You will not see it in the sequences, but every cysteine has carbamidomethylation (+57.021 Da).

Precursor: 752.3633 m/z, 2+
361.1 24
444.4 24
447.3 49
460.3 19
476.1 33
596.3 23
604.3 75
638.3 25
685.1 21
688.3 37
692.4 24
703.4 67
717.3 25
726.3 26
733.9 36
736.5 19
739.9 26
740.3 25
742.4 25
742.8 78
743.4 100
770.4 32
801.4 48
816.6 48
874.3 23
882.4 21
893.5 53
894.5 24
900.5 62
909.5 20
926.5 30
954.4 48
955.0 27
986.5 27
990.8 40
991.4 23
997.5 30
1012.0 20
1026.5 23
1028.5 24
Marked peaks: 361.1 a3 or y2 | 476.1 y3 | 604.3 y4 | 638.3 y10²⁺ | 688.3 b6 | 703.4 y5 | 743.4 precursor-H2O²⁺ | 801.4 b7 | 816.6 y6 | 882.4 b8-H2O | 900.5 b8 | 986.5 y8 | 1028.5 b9
Ranking:
  DLCEGLLVQDWR - 99%
Modified residues: only the fixed ones
Monoisotopic mass: 1502.7188 Da
Share of listed intensity explained: 42%
Bonds covered: 6 of 11
Taxon: Prymnesium parvum
Measured neutral mass: 1502.712 Da
Residues whose order the peaks leave open: D1-L2, C3-E4, G5-L6, D10-R12

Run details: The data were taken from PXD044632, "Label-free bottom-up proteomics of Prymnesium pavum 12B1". Source species: Prymnesium parvum. Recorded for this sample: strain: 12B1; material: lyophilized cell pellet; extract: tryptic peptides (urea/SDS lysate). Digestion of the proteins employed trypsin. Fragmentation was carried out by CID, with Orbitrap Fusion as the instrument. Fragments were measured at unit resolution, so match them within 0.5 m/z.